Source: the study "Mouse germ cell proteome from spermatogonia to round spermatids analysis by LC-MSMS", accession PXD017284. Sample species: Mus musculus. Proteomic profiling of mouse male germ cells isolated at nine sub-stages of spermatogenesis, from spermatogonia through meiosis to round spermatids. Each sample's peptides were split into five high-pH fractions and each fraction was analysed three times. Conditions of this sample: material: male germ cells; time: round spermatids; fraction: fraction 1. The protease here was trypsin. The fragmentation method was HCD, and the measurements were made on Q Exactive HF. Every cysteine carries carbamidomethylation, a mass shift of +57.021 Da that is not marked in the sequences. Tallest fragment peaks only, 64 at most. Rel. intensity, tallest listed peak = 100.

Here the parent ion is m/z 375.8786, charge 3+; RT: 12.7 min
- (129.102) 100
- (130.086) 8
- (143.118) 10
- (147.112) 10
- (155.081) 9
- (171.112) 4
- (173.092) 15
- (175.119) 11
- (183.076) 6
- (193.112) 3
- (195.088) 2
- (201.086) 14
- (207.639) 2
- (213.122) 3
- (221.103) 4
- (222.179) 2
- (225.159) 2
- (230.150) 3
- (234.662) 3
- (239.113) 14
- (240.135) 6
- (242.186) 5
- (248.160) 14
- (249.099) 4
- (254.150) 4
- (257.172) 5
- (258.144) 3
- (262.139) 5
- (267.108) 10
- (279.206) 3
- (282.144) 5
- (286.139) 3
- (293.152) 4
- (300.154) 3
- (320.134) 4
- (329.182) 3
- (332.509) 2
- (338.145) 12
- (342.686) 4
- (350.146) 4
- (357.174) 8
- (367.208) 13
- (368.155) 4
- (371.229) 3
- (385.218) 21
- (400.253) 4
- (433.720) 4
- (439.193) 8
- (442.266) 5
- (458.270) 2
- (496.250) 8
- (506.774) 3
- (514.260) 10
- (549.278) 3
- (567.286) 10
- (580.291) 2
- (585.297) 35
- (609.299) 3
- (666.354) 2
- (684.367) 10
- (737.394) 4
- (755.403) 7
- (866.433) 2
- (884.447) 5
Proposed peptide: LKEAVAEHTK [0.99]
Calculated monoisotopic mass: 1124.6190 Da; Cleavages seen: 9 of 9; Source protein: Prolyl endopeptidase-like (Prepl, Q8C167); Species: Mus musculus; Precursor neutral mass: 1124.614 Da; Stretches of unproven order: none
Annotation:
129.10 y1-H2O+
130.09 y1-NH3+
147.11 y1+
193.11 y3++
213.12 b4-NH3++
225.16 b2-NH3+
230.15 y2-H2O+
242.19 b2+
248.16 y2+
282.14 int. EAV-H2O
293.15 y5++
300.15 int. EAV
320.13 int. AEH-H2O
329.18 int. KEA
338.15 int. AEH
342.69 y6++
350.15 int. EHT-H2O
367.21 y3-H2O+
368.16 int. EHT
371.23 b3+
385.22 y3+
433.72 y8-H2O++
439.19 int. AEHT
442.27 b4+
496.25 y4-H2O+
506.77 y9++
514.26 y4+
567.29 y5-H2O+
585.30 y5+
666.35 y6-H2O+
684.37 y6+
737.39 y7-H2O+
755.40 y7+
866.43 y8-H2O+
884.45 y8+